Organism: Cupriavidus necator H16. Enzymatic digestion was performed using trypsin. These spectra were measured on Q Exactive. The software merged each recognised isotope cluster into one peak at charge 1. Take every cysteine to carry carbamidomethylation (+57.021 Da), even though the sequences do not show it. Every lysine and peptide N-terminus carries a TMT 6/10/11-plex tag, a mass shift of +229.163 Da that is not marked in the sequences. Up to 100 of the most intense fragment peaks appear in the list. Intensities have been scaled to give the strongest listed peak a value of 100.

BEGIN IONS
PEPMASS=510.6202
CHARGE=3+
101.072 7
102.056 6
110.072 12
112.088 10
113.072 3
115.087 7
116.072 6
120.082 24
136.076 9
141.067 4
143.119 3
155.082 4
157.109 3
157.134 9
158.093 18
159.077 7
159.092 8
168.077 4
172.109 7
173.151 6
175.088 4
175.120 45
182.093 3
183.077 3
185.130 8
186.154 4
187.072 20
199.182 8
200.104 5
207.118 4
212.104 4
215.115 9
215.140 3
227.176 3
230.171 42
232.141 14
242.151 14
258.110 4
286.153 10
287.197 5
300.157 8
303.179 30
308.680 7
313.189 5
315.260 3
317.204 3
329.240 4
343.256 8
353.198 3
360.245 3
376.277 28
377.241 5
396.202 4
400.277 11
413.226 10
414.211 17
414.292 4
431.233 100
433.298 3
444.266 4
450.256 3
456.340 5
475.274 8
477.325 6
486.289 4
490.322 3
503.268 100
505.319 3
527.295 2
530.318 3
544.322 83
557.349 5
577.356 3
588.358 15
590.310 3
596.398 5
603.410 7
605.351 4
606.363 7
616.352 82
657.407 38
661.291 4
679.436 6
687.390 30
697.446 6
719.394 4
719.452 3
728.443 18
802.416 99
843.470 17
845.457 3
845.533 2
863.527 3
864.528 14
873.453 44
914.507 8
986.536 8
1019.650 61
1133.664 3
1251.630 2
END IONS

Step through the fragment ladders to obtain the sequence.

The uncharged mass of the precursor at m/z 510.6202 (3+) is 1528.839 Da.

y series, C-terminal residue first, counted from water plus a proton (19.018):
y1 175.120: +156.102 = R
y2 232.141: +57.021 = G
y3 303.179: +71.038 = A
y4 431.233: +128.054 = Q
y5 544.322: +113.089 = L/I
y6 657.407: +113.085 = L/I
y7 728.443: +71.036 = A
y8 843.470: +115.027 = D
y9 914.507: +71.037 = A
The whole peptide (MH+) lies 615.34 above the last y ion, matching residues left unassigned

Stepping through the b ions from the N-terminus, beginning from a proton (1.007):
b1 317.204: +316.197 = S with the terminal +229.16
b(n) 503.268: +186.064 = maybe W, or A + D, or E + G; order not shown
b(n) 616.352: +113.084 = L/I
b(n) 687.390: +71.038 = A
b(n) 802.416: +115.026 = D
b(n) 873.453: +71.037 = A
b(n) 986.536: +113.083 = L/I

What the steps support is S[186.064 Da]LADALLQAGR; they leave the rest open. I and L are not distinguished.

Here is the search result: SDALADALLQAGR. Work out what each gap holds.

186.064 Da is DA, whose residues add up to 186.064.
Peptide mass: 1528.841 Da (calculated).

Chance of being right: 99%
Peak labels: 431.233 is y4, 503.268 is b3, 802.416 is b6, 544.322 is y5, 616.352 is b4, 175.120 is y1, 873.453 is b7, 230.171 is whole tag, 657.407 is y6, 687.390 is b5, 303.179 is y3, 187.072 is int(DA), 158.093 is y1-NH3, 728.443 is y7, 843.470 is y8, 588.358 is a4, 232.141 is y2, 242.151 is int(LQ), 413.226 is y4-H2O, 286.153 is y3-NH3, 112.088 is Imm-R-NH3, 215.115 is y2-NH3, 157.134 is int(AL-CO), 300.157 is int(DAL), 914.507 is y9, 199.182 is int(LL-CO), 475.274 is a3, 185.130 is int(AL), 986.536 is b8, 101.072 is Imm-Q, 159.077 is int(DA-CO), 172.109 is int(QA-CO), 200.104 is int(QA), 313.189 is int(LQA), 258.110 is int(ADA), 227.176 is int(LL), 317.204 is b1, 157.109 is y1-H2O, 845.457 is a7, 527.295 is y5-NH3